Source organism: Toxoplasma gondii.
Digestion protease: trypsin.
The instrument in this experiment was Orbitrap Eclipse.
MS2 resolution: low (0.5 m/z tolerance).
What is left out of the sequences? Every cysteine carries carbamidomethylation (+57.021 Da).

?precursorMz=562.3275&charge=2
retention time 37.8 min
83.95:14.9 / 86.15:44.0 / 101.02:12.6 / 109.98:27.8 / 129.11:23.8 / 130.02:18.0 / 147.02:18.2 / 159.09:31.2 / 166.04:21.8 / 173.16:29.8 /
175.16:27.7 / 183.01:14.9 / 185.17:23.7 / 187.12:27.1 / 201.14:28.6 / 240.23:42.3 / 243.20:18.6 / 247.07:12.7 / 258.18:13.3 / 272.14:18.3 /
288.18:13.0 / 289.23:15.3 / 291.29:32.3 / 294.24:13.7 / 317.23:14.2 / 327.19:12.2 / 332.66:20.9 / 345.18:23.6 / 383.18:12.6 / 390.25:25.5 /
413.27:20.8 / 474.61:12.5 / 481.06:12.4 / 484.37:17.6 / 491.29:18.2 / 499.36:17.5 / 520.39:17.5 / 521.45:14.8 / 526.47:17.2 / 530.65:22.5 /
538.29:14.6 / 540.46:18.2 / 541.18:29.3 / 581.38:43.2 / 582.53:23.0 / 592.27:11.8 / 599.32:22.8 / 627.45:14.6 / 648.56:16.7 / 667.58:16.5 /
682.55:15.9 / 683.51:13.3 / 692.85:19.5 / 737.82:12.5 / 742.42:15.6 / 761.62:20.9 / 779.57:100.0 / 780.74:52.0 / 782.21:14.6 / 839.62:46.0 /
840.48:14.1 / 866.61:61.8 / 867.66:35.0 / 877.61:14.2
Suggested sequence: ASVSPTPPLVR
Probability correct: 0.99
PTMs: none | Chemical formula: C50H86N14O15 | Mass error: +0.7 ppm | Matched intensity: 40% | Bonds covered: 7 of 10 | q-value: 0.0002 | Protein: Transmembrane protein (TGME49_263660, A0A125YUJ8) | Protein positions: 90-100 | Species: Toxoplasma gondii | Stretches of unproven order: A1-S2, P8-V10
Fragment annotation:
83.95:14.9 ? / 86.15:44.0 Imm-L/I / 101.02:12.6 ? / 109.98:27.8 ? / 129.11:23.8 ? / 130.02:18.0 ? / 147.02:18.2 ? / 159.09:31.2 b2 / 166.04:21.8 ? / 173.16:29.8 ? /
175.16:27.7 y1 / 183.01:14.9 ? / 185.17:23.7 ? / 187.12:27.1 ? / 201.14:28.6 ? / 240.23:42.3 b3-H2O / 243.20:18.6 ? / 247.07:12.7 ? / 258.18:13.3 b3 / 272.14:18.3 ? /
288.18:13.0 ? / 289.23:15.3 ? / 291.29:32.3 y5 2+ / 294.24:13.7 ? / 317.23:14.2 a4 / 327.19:12.2 b4-H2O / 332.66:20.9 ? / 345.18:23.6 b4 / 383.18:12.6 ? / 390.25:25.5 y7 2+ /
413.27:20.8 ? / 474.61:12.5 ? / 481.06:12.4 ? / 484.37:17.6 y4 / 491.29:18.2 ? / 499.36:17.5 ? / 520.39:17.5 ? / 521.45:14.8 ? / 526.47:17.2 ? / 530.65:22.5 ? /
538.29:14.6 ? / 540.46:18.2 ? / 541.18:29.3 ? / 581.38:43.2 y5 / 582.53:23.0 ? / 592.27:11.8 ? / 599.32:22.8 ? / 627.45:14.6 ? / 648.56:16.7 ? / 667.58:16.5 ? /
682.55:15.9 y6 / 683.51:13.3 ? / 692.85:19.5 ? / 737.82:12.5 ? / 742.42:15.6 ? / 761.62:20.9 ? / 779.57:100.0 y7 / 780.74:52.0 y7 iso1 / 782.21:14.6 ? / 839.62:46.0 ? /
840.48:14.1 ? / 866.61:61.8 y8 / 867.66:35.0 y8 iso1 / 877.61:14.2 ?